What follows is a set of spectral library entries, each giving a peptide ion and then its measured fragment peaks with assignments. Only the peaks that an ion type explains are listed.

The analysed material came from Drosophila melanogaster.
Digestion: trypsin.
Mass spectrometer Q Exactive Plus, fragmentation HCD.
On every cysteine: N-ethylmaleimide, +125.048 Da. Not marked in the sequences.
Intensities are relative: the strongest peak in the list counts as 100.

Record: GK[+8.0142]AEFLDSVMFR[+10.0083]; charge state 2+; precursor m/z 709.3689
102.056 16 imm(E)
120.081 74 imm(F)
177.111 11 b2-NH3+
185.128 49 y1+
194.138 100 b2+
201.087 11 AE internal
247.165 33 b3-H2O+
265.175 26 b3+
332.196 12 y2+
348.155 10 AEF internal
394.218 26 b4+
463.237 12 y3+
541.288 15 b5+
631.323 10 y5-H2O+
649.339 42 y5+
654.372 10 b6+
680.858 12 y11++
700.362 10 precursor-H2O++
764.364 48 y6+
877.448 55 y7+
1024.517 67 y8+
1153.559 49 y9+
1224.598 88 y10+
Confidence: 99%

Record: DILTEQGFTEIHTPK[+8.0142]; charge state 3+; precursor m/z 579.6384
120.081 6 imm(F)
137.117 3 y1-H2O+
155.127 3 y1+
187.144 6 LT-CO internal
197.129 5 LT-H2O internal
201.124 100 a2+
203.103 4 TE-CO internal
215.139 7 LT internal
229.119 29 b2+
231.098 5 TE internal
240.098 3 EQ-H2O internal
252.180 16 y2+
258.109 3 EQ internal
342.203 4 b3+
353.228 9 y3+
359.156 2 TEQ internal
472.277 2 y4-H2O+
490.287 5 y4+
519.280 2 y9++
574.303 7 y10-H2O++
574.799 8 y10-NH3++
583.309 6 y10++
603.371 4 y5+
638.824 10 y11-H2O++
647.831 6 y11++
689.348 4 y12-H2O++
698.354 20 y12++
732.414 4 y6+
745.890 7 y13-H2O++
754.896 24 y13++
833.461 12 y7+
980.529 5 y8+
1019.540 3 y9-H2O+
1037.551 14 y9+
1148.582 3 y10-NH3+
1165.608 5 y10+
1294.653 4 y11+
Confidence: 99%

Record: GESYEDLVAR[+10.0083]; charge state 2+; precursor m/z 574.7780
84.045 7 imm(E-H2O)
86.097 57 imm(L/I)
102.056 15 imm(E)
136.076 60 imm(Y)
159.077 63 a2+
185.128 21 y1+
187.072 89 b2+
223.108 56 SY-CO internal
251.103 22 SY internal
256.093 16 b3-H2O+
256.165 29 y2+
274.104 27 b3+
355.233 26 y3+
468.318 27 y4+
472.740 12 y8-H2O++
565.772 12 precursor-H2O++
583.345 59 y5+
694.378 9 y6-H2O+
712.388 100 y6+
875.451 40 y7+
944.473 4 y8-H2O+
962.483 73 y8+
Confidence: 99%

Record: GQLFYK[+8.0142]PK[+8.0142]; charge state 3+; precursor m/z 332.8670
70.066 12 imm(P)
84.045 12 imm(Q-NH3)
86.097 100 imm(L/I)
120.081 81 imm(F)
136.076 40 imm(Y)
137.117 53 y1-H2O+
155.127 15 y1+
158.092 4 a2+
169.061 24 b2-NH3+
186.088 23 b2+
233.165 28 LF-CO internal
252.180 55 y2+
261.160 11 LF internal
276.180 9 y4++
300.180 6 YK[+8.0142] internal
327.192 4 precursor-NH3+++
349.714 27 y5++
388.290 16 y3+
406.256 11 y6++
461.772 28 y7-NH3++
551.353 36 y4+
698.421 19 y5+
Confidence: 99%

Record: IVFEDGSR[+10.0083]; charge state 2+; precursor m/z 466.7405
72.082 48 imm(V)
84.045 6 imm(E-H2O)
86.097 100 imm(L/I)
88.040 6 imm(D)
102.056 5 imm(E)
120.081 16 imm(F)
185.128 8 y1+
185.165 80 a2+
213.160 32 b2+
249.124 4 FE-CO internal
277.118 4 FE internal
329.181 14 y3+
360.663 5 y6++
444.208 12 y4+
573.251 13 y5+
720.319 68 y6+
819.388 8 y7+
Confidence: 99%